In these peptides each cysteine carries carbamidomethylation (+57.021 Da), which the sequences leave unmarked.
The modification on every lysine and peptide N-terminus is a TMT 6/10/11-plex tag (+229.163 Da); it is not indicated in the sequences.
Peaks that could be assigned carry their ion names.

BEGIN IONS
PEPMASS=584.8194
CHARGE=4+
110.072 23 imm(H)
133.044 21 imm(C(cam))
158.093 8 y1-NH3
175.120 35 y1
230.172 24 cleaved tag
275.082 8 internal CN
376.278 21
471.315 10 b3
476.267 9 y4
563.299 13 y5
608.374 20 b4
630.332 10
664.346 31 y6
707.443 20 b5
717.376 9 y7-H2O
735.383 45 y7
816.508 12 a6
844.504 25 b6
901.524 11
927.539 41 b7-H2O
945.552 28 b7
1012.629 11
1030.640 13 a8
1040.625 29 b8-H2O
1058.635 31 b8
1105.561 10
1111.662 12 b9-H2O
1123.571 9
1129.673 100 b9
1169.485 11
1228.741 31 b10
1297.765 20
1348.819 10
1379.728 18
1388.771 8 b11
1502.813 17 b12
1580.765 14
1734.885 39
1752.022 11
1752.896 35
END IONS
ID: ALGHVHTLAVCNVATSAMVR
Probability correct: 99%
Modifications: only the fixed ones
Formula: C97[13C]4H171N30[15N]O28S2
Error: +1.2 ppm
Explained intensity: 73%
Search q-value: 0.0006

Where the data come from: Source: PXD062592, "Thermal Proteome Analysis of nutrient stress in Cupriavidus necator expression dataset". Sample organism: Cupriavidus necator H16. Sample conditions: strain: H16; material: cells. The protease here was trypsin. Tandem mass spectra were obtained on Q Exactive. Fragments with a clear isotope pattern were recalculated as singly charged ions.